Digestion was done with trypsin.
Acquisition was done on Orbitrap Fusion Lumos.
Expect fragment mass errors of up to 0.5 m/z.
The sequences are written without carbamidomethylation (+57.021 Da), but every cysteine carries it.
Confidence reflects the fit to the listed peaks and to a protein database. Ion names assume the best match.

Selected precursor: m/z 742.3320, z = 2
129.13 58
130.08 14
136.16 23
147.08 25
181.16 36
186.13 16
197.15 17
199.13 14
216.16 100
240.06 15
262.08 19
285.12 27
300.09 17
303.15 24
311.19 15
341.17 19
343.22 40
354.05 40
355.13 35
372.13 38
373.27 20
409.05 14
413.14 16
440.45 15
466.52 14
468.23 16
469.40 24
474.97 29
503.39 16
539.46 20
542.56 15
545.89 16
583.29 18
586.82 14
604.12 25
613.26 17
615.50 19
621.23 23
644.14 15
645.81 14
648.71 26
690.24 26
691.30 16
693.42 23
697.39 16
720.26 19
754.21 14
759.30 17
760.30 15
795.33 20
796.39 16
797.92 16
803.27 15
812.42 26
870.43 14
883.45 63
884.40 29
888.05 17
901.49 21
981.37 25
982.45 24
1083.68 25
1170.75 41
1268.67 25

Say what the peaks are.
147.08 is y1 +K, 343.22 is y3 +PV, 795.33 is y7, 981.37 is y9 +AD, 1268.67 is y12 +SSI, 216.16 is b2 +SQ, 303.15 is b3 +S, 503.39 is b5 +SI, 803.27 is b8 +ADN, 129.13 is y1-H2O, 583.29 is y6-H3PO4, 697.39 is y7-H3PO4, 812.42 is y8-H3PO4, 883.45 is y9-H3PO4, 199.13 is b2-NH3, 285.12 is b3-H2O, 372.13 is b4-H2O, 693.42 is parent-H3PO4++, 884.40 is y9-H3PO4 isotope

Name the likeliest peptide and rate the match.
SQSSIADNNGS[Phospho]PVK
Certainty: 0.99

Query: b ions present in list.
b2, b3, b5 and b8.

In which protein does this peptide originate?
Nucleolar protein NET1 (NET1, P47035), residues 437 to 450.